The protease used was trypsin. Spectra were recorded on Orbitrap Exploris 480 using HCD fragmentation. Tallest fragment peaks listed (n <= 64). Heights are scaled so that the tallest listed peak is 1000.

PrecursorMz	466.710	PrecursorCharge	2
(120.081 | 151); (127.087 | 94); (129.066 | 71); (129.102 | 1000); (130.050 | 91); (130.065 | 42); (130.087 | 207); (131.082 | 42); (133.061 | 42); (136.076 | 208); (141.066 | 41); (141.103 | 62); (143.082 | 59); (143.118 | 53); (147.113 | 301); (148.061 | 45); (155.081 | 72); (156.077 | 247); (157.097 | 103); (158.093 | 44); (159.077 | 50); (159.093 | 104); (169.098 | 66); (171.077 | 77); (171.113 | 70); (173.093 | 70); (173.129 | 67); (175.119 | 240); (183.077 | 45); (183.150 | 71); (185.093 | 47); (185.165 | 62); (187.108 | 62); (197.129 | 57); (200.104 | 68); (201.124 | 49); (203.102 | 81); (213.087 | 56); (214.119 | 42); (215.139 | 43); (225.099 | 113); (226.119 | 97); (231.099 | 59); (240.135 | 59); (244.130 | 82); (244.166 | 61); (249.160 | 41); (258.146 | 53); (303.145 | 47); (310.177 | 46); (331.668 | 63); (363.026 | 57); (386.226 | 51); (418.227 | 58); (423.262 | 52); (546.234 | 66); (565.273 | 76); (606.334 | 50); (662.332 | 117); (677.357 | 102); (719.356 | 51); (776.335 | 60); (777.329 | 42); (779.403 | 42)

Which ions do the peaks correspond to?
120.081 immonium F; 129.102 a2+; 156.077 y1+; 157.097 b2+; 240.135 b3-H2O+; 258.146 b3+; 303.145 y2+; 546.234 y4+; 776.335 y6+; 777.329 b7+

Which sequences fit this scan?
#1 GVTEDQFH: 95%

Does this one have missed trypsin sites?
No site was missed.

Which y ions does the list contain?
y1, y2, y4 and y6.

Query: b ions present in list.
b2, b3 and b7.